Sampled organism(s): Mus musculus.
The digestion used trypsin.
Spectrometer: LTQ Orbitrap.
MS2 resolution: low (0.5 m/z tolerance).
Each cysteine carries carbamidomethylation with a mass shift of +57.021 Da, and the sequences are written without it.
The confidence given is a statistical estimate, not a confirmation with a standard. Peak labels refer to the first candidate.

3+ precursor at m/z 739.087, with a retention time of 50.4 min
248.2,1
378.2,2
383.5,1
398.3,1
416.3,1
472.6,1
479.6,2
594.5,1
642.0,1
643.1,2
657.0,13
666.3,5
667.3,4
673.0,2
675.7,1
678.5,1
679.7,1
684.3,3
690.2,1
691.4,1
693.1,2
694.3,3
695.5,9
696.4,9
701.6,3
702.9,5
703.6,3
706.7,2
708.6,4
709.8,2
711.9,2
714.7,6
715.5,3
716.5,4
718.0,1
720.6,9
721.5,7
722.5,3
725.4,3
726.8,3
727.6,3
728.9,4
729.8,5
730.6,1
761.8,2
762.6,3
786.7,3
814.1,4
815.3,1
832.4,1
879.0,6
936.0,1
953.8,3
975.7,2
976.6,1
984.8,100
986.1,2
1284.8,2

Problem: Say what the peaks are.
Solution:
m/z 657.0: y18^3
m/z 695.5: y19-H2O^3
m/z 701.6: y19^3
m/z 703.6: b7
m/z 762.6: y6
m/z 814.1: y15^2
m/z 975.7: y8
m/z 976.6: y8 isotope
m/z 984.8: y18^2

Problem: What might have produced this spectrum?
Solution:
- LK[Label:13C(6)]PDEGGEVPVLNVSYK[Label:13C(6)]PQK[Label:13C(6)]: near certain, 99%

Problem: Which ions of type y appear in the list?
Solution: y6, y8, y15, y18 and y19.